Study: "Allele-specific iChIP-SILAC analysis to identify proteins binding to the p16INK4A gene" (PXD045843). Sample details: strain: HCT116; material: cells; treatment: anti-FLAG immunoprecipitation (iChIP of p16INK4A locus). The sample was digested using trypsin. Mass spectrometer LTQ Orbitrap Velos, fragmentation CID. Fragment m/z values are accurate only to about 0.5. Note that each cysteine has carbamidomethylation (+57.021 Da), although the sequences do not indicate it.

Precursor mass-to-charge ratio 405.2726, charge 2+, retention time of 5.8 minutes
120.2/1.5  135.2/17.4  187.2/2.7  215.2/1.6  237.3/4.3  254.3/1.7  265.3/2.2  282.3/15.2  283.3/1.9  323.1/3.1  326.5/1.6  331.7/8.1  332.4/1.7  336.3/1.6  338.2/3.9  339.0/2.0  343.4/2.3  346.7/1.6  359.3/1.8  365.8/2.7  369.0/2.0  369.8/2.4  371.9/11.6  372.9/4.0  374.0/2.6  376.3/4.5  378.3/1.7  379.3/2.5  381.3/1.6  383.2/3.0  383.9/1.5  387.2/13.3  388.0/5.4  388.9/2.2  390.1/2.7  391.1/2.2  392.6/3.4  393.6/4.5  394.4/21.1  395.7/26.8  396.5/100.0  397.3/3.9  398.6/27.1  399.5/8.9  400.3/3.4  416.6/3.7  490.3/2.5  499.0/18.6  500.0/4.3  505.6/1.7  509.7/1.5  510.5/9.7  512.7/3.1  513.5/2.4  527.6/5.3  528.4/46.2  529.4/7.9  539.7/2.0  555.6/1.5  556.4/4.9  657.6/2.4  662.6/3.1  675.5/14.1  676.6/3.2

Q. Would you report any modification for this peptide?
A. Yes - a heavy SILAC label on K2, a heavy SILAC label on K3 and a heavy SILAC label on K7.

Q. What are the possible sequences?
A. FK[+6.0201]K[+6.0201]PGSK[+6.0201] [98%]

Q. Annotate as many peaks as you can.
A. 396.5 is parent-H2O++, 528.4 is y5, 394.4 is y4, 135.2 is y1-H2O, 282.3 is b2, 510.5 is y5-H2O, 331.7 is y6++, 529.4 is y5 M+1, 376.3 is y4-H2O, 416.6 is b3, 662.6 is y6, 657.6 is b6, 265.3 is b2-NH3

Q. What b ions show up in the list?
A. b2, b3 and b6.

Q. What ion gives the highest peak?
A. The ion observed at m/z 396.5 is parent-H2O++. It represents the whole peptide after loss of water.

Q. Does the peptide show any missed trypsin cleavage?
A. Zero missed sites.